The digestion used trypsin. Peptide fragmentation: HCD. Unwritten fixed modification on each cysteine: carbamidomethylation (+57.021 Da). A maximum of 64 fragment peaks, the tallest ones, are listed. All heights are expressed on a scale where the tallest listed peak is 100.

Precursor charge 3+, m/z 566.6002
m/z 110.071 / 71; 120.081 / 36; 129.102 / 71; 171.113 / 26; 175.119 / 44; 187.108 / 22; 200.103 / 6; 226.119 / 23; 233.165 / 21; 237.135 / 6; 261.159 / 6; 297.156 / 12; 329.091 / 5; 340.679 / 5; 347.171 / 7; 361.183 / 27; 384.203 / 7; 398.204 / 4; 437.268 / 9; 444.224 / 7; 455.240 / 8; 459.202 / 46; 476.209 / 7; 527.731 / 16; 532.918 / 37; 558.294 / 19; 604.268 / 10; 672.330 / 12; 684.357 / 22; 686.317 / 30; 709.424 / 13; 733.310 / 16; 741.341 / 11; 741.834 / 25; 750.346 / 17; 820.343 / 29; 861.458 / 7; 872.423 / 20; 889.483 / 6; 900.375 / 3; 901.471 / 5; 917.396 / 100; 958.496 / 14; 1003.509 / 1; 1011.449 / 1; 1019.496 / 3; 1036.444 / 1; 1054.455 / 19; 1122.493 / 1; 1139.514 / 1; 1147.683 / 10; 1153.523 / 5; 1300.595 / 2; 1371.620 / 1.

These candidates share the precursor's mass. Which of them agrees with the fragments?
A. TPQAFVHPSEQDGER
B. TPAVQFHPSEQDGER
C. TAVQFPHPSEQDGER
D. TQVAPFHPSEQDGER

The peptide is TPQAFVHPSEQDGER (A). Tally of matched b and y ions: 16 for A, 11 for B, 10 for C and 10 for D.

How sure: very high, 99%
Matched peaks:
y8 917.396
imm(H) 110.071
y8(2+) 459.202
y1 175.119
y14(3+) 532.918
imm(F) 120.081
y12(2+) 686.317
y7 820.343
y3 361.183
a2 171.113
y13-NH3(2+) 741.834
internal-PQ 226.119
y9 1054.455
y13(2+) 750.346
y6 733.310
y9(2+) 527.731
internal-PQA 297.156
y13-H2O(2+) 741.341
y5 604.268
internal-AFVH 455.240
internal-PQAF 444.224
internal-FVH 384.203
internal-QAF 347.171
y4 476.209
internal-VH 237.135
internal-QA 200.103
y10 1153.523
b4 398.204
y8-NH3 900.375
y11 1300.595
y9-H2O 1036.444
y12 1371.620